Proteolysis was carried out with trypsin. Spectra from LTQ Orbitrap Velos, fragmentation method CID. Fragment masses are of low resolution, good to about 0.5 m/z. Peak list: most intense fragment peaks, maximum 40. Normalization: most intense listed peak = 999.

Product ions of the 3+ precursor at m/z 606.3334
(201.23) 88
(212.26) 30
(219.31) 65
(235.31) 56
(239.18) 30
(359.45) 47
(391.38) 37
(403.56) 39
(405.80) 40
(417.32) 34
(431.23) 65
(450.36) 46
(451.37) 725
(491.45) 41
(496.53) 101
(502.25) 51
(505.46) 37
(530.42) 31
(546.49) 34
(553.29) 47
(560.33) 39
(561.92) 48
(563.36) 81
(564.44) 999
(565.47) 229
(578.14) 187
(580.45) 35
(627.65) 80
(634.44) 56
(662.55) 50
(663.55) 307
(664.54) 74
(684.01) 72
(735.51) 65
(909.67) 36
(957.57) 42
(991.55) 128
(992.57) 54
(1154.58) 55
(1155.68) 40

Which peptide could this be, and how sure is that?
{"[iTRAQ8plex]-GDEEQQYVIK[iTRAQ8plex]": "confident"}

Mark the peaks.
451.37 → y1
496.53 → b6++
546.49 → y2-H2O
564.44 → y2
565.47 → y2 M+1
578.14 → b7++
627.65 → b8++
663.55 → y3
664.54 → y3 M+1
684.01 → b9++
735.51 → b4
991.55 → b6
992.57 → b6 M+1
1154.58 → b7
1155.68 → b7 M+1

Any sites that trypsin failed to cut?
None.

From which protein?
E3 SUMO-protein ligase ZNF451 (Zfp451, A6IN95, Rattus norvegicus), residues 775 to 784.

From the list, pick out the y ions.
y1, y2 and y3.

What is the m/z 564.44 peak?
It is y2 at m/z 564.44: the last 2 residues (IK), charge 1+.